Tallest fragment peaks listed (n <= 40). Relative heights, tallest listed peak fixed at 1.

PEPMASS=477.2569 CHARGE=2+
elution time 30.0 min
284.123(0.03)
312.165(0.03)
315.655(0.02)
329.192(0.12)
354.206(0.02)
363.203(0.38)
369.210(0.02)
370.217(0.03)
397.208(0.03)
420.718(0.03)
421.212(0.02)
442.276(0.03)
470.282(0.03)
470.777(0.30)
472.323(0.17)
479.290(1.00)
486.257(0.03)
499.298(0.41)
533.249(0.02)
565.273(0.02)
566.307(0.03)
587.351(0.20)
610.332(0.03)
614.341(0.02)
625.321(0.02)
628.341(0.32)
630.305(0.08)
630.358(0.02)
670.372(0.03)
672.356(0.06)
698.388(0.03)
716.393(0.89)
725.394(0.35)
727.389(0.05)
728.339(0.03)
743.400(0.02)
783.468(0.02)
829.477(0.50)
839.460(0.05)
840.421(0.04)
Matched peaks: 329.192 -> y3, 442.276 -> y4, 499.298 -> y5, 628.341 -> y6, 725.394 -> y7, 363.203 -> y7(2+), 840.421 -> y8, 420.718 -> y8(2+), 625.321 -> b6, 312.165 -> y3-NH3, 610.332 -> y6-H2O, 284.123 -> internal PEG, 397.208 -> internal PEGL
First choice: IDPEGLPGR
Est. probability: 99%
Mods: none | Molecular formula: C41H68N12O14 | Monoisotopic mass: 952.4978 Da | Mass error: +1.5 ppm | Bond coverage: 6 of 8 | Neutral mass: 952.499 Da | Residues whose order the peaks leave open: P7-R9

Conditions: The sample was sourced from Phocaeicola dorei CL02T00C15. Conditions of this sample: strain: CL02T00C15; medium: SAB+ broth. Protease for the digest: trypsin. Run on timsTOF Pro.